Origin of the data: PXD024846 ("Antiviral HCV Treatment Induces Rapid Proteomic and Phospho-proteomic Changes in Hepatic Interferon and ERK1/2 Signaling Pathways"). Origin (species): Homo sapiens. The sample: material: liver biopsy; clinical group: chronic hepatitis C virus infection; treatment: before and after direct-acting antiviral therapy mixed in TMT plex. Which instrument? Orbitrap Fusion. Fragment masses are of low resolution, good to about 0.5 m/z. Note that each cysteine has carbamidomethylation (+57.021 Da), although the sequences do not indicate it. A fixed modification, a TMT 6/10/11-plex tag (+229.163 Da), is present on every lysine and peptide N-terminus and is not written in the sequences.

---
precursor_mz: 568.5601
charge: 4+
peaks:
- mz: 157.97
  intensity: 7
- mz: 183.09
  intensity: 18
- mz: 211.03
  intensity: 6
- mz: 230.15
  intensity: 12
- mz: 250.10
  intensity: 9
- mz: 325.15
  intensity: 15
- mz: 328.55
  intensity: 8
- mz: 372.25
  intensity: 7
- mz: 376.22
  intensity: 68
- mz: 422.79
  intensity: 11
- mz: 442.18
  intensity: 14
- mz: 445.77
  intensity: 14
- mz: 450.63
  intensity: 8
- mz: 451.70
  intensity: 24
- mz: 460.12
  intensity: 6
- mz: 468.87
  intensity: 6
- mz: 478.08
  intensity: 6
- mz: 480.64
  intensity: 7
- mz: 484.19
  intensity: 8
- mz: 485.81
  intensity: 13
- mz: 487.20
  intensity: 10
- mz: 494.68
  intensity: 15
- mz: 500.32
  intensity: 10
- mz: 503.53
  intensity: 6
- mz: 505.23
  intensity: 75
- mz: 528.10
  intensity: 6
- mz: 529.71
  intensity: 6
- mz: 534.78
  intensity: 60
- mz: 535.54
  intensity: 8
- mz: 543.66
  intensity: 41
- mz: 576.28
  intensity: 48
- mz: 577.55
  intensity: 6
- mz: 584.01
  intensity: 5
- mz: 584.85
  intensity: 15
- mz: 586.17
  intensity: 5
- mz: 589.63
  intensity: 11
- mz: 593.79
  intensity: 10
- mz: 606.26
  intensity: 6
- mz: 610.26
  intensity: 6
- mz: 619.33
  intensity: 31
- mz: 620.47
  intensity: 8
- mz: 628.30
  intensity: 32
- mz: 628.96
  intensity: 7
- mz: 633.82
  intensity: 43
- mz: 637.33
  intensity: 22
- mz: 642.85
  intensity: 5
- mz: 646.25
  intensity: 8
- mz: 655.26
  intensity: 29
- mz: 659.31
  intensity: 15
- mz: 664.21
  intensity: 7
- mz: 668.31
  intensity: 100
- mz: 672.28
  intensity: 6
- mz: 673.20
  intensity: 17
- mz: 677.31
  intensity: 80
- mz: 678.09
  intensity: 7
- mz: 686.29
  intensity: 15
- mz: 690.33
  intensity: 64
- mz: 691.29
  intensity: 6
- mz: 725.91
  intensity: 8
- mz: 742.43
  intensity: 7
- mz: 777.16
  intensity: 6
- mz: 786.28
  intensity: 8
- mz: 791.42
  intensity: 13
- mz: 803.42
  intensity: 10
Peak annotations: 372.25 = b3-98(2+), 376.22 = y1, 422.79 = b4-98(2+), 487.20 = y2-18, 494.68 = y7(2+) or b6-98(2+), 500.32 = b5(2+), 505.23 = y2, 576.28 = y3, 593.79 = b8-98(2+) or y9(2+), 633.82 = b8-18(2+), 637.33 = b9-98(2+) or y10(2+), 642.85 = b8(2+), 672.28 = y4-18, 677.31 = b9-18(2+), 686.29 = b9(2+) or b10-98(2+), 690.33 = y4, 691.29 = y4+i, 725.91 = b10-18(2+), 742.43 = b11-98(2+), 791.42 = b11(2+), 803.42 = y5
Ranked matches:
1. KS[+79.9663]STGSPTSPLNAEK [possible]
2. KSS[+79.9663]TGSPTSPLNAEK [unlikely]
3. KSSTGS[+79.9663]PTSPLNAEK [unlikely]
The peaks do not settle the modification site.
Protein: Myosin light chain kinase, smooth muscle (MYLK, Q15746) | Residues: 1771-1785 | Organism: Homo sapiens | Precursor neutral mass: 2270.211 Da